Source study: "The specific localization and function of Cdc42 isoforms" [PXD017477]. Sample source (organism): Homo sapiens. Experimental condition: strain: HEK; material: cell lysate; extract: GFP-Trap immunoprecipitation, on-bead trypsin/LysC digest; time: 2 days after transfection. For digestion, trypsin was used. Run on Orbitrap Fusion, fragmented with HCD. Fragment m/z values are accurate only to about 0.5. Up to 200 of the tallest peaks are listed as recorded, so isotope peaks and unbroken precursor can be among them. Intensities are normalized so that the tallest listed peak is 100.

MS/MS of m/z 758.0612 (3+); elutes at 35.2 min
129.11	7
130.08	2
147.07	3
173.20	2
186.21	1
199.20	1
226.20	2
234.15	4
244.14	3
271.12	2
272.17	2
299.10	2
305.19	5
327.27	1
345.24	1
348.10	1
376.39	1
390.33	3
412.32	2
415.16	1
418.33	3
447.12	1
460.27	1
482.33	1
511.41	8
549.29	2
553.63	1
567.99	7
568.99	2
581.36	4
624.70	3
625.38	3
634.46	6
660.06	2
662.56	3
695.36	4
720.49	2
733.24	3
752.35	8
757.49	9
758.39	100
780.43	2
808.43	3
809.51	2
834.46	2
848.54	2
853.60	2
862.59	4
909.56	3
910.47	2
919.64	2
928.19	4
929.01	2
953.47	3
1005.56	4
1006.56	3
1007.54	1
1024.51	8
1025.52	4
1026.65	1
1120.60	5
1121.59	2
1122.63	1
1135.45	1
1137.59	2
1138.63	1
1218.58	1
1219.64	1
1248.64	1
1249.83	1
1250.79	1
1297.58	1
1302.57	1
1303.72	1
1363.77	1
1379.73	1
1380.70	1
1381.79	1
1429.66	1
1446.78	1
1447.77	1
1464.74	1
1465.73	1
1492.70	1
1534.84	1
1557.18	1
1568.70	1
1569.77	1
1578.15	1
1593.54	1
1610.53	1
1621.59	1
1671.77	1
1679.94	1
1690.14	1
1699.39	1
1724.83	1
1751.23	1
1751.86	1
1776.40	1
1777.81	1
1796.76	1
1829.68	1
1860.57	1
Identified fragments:
- y1 +K, 147.07
- y2 +S, 234.15
- y3 +A, 305.19
- y4 +I, 418.33
- y5 +M, 549.29
- y8 +TAL, 834.46
- y10 +GN, 1005.56
- y11 +D, 1120.60
- y12 +K, 1248.64
- y12^2+, 624.70
- y13 +D, 1363.77
- y14 +T, 1464.74
- y18^2+, 953.47
- b2 +RN, 271.12
- b4 +PN, 482.33
- b5 +V, 581.36
- b6 +N, 695.36
- b6^2+, 348.10
- b7 +L, 808.43
- b8 +T, 909.56
- b9 +D, 1024.51
- b11^2+ +KD, 634.46
- b16^2+, 862.59
- b17^2+ +M, 928.19
- y14-H2O, 1446.78
- b10-NH3, 1135.45
- b10-H2O^2+, 567.99
- b16-H2O^2+, 853.60
- prec-H2O^3+, 752.35
- b7 iso1, 809.51
- b9 iso1, 1025.52
- y11 iso1, 1121.59
- y12 iso1, 1249.83
- y14-H2O iso1, 1447.77
- y14 iso1, 1465.73
Proposed peptides:
#1 RNPNVNLTDKDGNTALMIASK, 0.99
Calculated mass: 2271.1641 Da; Error: -1.0 ppm; Matched intensity: 35%; Cleavages seen: 16 of 20; Protein: Kinase D-interacting substrate of 220 kDa (KIDINS220, Q9ULH0); Organism: Homo sapiens; Precursor neutral mass: 2271.162 Da; Order not shown by the fragments: R1-N2, G12-N13, T14-L16